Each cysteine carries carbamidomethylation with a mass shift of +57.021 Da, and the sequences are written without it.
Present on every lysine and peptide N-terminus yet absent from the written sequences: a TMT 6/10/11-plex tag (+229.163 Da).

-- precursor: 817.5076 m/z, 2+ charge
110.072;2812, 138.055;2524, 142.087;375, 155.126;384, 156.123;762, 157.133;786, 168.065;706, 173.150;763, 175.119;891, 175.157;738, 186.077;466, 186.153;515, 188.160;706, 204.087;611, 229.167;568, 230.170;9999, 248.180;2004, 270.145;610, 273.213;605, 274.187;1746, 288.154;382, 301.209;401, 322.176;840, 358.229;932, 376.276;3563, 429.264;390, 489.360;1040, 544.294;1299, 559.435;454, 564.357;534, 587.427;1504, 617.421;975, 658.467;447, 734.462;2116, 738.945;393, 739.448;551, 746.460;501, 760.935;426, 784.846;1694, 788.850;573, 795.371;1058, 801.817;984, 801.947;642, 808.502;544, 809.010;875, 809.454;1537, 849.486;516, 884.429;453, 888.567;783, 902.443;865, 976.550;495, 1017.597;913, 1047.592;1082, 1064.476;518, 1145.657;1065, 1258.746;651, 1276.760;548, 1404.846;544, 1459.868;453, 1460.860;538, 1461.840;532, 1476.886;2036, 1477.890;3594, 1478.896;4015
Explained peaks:
ion	m/z
intact tag	230.170
y1	376.276
y2	489.360
a1	559.435
b1	587.427
y3	617.421
b2	658.467
y4	746.460
parent-18^2	808.502
parent-18^2 isotope	809.010
b4	888.567
y6	976.550
b5	1017.597
y7	1047.592
b6	1145.657
b7	1258.746
Leading candidate: KATEEQLK (confident)
Monoisotopic mass: 1633.0019 Da
Precursor mass error: -0.8 ppm
Share of listed intensity explained: 34%
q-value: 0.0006
Cleavage: one end was not made by the enzyme
Order not shown by the fragments: T3-E4

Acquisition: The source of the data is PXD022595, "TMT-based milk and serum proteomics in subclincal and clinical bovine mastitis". Sample source (organism): Bos taurus. BCA protein assay; 35 µg protein reduced (DTT), alkylated (IAA), acetone-precipitated, trypsin-digested; TMT sixplex labelling with pooled internal standard; DDA LC-MS/MS on Q Exactive. Experimental condition: material: serum. The protein sample was treated with trypsin for digestion. Recorded on Q Exactive.